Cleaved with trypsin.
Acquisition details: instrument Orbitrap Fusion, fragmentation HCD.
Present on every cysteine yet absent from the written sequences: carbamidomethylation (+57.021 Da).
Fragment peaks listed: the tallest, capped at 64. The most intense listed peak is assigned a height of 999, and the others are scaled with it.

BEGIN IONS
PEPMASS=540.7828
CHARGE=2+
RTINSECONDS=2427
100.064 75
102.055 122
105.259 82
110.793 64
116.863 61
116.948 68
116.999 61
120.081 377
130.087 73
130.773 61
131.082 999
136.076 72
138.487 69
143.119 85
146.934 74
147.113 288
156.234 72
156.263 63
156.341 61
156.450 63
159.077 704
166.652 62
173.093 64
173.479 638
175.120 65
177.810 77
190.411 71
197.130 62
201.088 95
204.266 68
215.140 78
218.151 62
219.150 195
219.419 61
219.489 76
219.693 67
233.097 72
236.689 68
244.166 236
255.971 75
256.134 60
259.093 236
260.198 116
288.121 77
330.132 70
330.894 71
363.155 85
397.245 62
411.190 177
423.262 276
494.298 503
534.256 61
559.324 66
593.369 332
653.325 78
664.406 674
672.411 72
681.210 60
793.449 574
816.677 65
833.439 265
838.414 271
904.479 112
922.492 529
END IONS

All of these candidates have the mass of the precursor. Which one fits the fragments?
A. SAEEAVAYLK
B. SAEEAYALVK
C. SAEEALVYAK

Option A. b and y ions matched: 10 for A, 7 for B and 8 for C.

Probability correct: 99%
Fragment ions: y1 147.11 | y2 260.20 | y3 423.26 | y4 494.30 | y5 593.37 | y6 664.41 | y7 793.45 | y8 922.49 | b2 159.08 | b3 288.12 | y1-NH3 130.09 | y8-H2O 904.48 | a2 131.08 | internal-AE-CO 173.09 | internal-AE 201.09 | internal-EE 259.09 | internal-AEE 330.13 | Imm-E 102.06 | Imm-Y 136.08